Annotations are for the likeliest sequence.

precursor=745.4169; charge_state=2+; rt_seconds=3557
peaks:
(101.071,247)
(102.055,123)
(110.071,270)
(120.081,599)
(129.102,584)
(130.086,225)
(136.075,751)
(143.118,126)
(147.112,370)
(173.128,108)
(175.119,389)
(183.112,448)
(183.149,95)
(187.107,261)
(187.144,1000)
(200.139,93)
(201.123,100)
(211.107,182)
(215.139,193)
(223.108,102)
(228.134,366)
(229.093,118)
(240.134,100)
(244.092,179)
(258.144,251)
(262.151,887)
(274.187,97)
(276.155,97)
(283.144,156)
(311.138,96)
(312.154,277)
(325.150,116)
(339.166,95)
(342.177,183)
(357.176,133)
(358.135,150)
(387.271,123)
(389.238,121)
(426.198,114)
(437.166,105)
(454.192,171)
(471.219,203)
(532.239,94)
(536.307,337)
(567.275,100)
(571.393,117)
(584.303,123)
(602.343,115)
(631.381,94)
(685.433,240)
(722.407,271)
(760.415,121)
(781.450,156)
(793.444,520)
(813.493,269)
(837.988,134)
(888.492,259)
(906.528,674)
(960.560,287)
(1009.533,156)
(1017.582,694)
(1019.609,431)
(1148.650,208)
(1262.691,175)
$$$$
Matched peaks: {"y1+": 147.112, "y2+": 276.155, "y3+": 389.238, "y4+": 536.307, "y5+": 722.407, "y6+": 793.444, "y7+": 906.528, "y8+": 1019.609, "y9+": 1148.650, "y10+": 1262.691, "b2+": 228.134, "b3+": 342.177, "b4+": 471.219, "b5+": 584.303, "y1-H2O+": 129.102, "y1-NH3+": 130.086, "y2-H2O+": 258.144, "b2-NH3+": 211.107, "b3-NH3+": 325.150, "b4-NH3+": 454.192, "b5-NH3+": 567.275, "a2+": 200.139, "NEL-H2O internal": 339.166, "NEL internal": 357.176, "NNE internal": 358.135, "imm E": 102.055, "imm F": 120.081}
Putative IDs:
1. LNNELLAK(cm)FLEK | 0.75
Observed mass: 1488.819 Da

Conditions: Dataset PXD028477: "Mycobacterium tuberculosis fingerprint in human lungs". The study covers Homo sapiens and Mycobacterium tuberculosis H37Rv. Protease for the digest: trypsin. Data acquired on Q Exactive HF-X.